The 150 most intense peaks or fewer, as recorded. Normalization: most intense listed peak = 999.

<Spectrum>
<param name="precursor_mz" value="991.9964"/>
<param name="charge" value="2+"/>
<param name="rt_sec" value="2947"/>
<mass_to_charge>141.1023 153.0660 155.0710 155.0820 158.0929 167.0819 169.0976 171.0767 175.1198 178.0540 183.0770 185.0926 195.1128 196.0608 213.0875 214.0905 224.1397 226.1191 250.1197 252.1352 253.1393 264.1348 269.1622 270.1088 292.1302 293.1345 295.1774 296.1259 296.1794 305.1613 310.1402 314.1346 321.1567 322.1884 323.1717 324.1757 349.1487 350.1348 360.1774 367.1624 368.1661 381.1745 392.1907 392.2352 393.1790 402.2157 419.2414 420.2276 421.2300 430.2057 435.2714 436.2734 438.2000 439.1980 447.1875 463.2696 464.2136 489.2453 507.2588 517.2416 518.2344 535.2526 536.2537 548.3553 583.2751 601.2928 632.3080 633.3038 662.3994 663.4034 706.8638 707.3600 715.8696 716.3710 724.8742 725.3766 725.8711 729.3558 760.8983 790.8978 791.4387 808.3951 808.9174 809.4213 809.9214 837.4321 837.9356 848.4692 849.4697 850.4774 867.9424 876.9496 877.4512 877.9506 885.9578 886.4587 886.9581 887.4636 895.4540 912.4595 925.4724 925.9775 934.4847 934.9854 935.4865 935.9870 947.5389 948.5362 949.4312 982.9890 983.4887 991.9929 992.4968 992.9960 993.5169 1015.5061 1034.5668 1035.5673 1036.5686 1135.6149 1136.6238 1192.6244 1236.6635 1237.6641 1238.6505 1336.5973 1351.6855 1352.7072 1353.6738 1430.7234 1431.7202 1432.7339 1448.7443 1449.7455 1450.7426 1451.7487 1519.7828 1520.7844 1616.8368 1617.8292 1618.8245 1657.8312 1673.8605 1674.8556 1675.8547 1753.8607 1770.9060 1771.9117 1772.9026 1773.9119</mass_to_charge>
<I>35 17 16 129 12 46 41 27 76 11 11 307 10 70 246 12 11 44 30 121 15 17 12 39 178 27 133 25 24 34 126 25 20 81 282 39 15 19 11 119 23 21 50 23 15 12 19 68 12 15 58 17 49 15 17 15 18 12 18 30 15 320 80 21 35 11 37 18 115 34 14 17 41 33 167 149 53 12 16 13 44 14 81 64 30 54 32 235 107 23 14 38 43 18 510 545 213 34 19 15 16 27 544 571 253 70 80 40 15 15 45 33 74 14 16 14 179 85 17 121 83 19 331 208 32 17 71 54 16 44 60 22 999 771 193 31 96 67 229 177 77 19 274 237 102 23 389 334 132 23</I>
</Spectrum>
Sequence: DPPGPAPDTTSVGENIIFR
Confidence: confident
Mods: none | Error: +1.9 ppm | Matched intensity: 91% | Protein match: Eukaryotic translation initiation factor 3 subunit G (TIF35, A0A2H3HAH5) | Protein's organism: Gibberella zeae | Precursor neutral mass: 1981.978 Da
Fragment annotation:
- PA-28 internal, 141.1023
- PG internal, 155.0820
- y1-17, 158.0929
- PA internal, 169.0976
- y1, 175.1198
- a2, 185.0926
- PP internal, 195.1128
- b2, 213.0875
- b2 isotope, 214.0905
- GPA internal, 226.1191
- PPG internal, 252.1352
- PPG internal isotope, 253.1393
- b3-18, 292.1302
- b3-18 isotope, 293.1345
- PDT-18 internal, 296.1259
- y2-17, 305.1613
- b3, 310.1402
- PDT internal, 314.1346
- y2, 322.1884
- PGPA internal, 323.1717
- PGPA internal isotope, 324.1757
- b4-18, 349.1487
- b4, 367.1624
- b4 isotope, 368.1661
- PPGPA internal, 420.2276
- PPGPA internal isotope, 421.2300
- y3, 435.2714
- y3 isotope, 436.2734
- b5, 464.2136
- a6, 507.2588
- b6-18, 517.2416
- b6, 535.2526
- b6 isotope, 536.2537
- y4, 548.3553
- PAPDTT internal, 583.2751
- b7, 632.3080
- y5, 662.3994
- y5 isotope, 663.4034
- y13-18(2+), 715.8696
- y13-18(2+) isotope, 716.3710
- y13(2+), 724.8742
- y13(2+) isotope, 725.3766
- y6, 791.4387
- y15(2+), 808.9174
- y15(2+) isotope, 809.4213
- y15(2+) 2nd isotope, 809.9214
- y16(2+), 837.4321
- y16(2+) isotope, 837.9356
- y7, 848.4692
- y7 isotope, 849.4697
- y7 2nd isotope, 850.4774
- y17-18(2+), 876.9496
- y17-18(2+) isotope, 877.4512
- y17-18(2+) 2nd isotope, 877.9506
- y17(2+), 885.9578
- y17(2+) isotope, 886.4587
- y17(2+) 2nd isotope, 886.9581
- y17(2+) 3rd isotope, 887.4636
- y18-18(2+), 925.4724
- y18-17(2+), 925.9775
- y18(2+), 934.4847
- y18(2+) isotope, 934.9854
- y18(2+) 2nd isotope, 935.4865
- y18(2+) 3rd isotope, 935.9870
- y8, 947.5389
- y8 isotope, 948.5362
- b10, 949.4312
- p-18(2+), 982.9890
- p-17(2+), 983.4887
- p(2+), 991.9929
- p(2+) isotope, 992.4968
- p(2+) 2nd isotope, 992.9960
- y9, 1034.5668
- y9 isotope, 1035.5673
- y9 2nd isotope, 1036.5686
- y10, 1135.6149
- y10 isotope, 1136.6238
- y11, 1236.6635
- y11 isotope, 1237.6641
- y12, 1351.6855
- y13-18, 1430.7234
- y13-17, 1431.7202
- y13-17 isotope, 1432.7339
- y13, 1448.7443
- y13 isotope, 1449.7455
- y13 2nd isotope, 1450.7426
- y13 3rd isotope, 1451.7487
- y14, 1519.7828
- y14 isotope, 1520.7844
- y15, 1616.8368
- y15 isotope, 1617.8292
- y15 2nd isotope, 1618.8245
- y16, 1673.8605
- y16 isotope, 1674.8556
- y16 2nd isotope, 1675.8547
- y17, 1770.9060
- y17 isotope, 1771.9117
- y17 2nd isotope, 1772.9026
- y17 3rd isotope, 1773.9119

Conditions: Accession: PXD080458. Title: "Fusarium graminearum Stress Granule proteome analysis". Sample: Fusarium graminearum. Sample details: extract: stress granule-enriched fraction. For digestion, trypsin was used. Acquired on Q Exactive.